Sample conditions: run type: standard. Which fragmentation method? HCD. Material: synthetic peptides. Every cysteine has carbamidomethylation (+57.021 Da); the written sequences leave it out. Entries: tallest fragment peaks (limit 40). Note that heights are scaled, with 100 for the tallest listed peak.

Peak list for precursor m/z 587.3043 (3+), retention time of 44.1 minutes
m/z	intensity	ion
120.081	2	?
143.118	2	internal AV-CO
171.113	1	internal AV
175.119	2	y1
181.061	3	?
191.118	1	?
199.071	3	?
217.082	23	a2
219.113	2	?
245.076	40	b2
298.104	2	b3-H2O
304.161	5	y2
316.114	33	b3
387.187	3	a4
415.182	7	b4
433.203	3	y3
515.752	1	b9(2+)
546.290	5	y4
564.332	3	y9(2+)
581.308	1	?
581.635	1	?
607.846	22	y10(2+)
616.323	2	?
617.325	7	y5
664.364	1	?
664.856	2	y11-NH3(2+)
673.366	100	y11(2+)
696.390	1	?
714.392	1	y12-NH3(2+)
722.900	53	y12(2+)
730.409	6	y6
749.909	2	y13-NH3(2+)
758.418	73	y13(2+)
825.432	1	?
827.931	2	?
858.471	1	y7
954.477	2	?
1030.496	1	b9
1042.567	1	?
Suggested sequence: DEAVMSRLQLAIEER (99%)
Modified residues: none
Calculated mass: 1758.8934 Da
Matched intensity: 95%
Observed mass: 1758.891 Da
Residues whose order the peaks leave open: D1-E2, R7-L8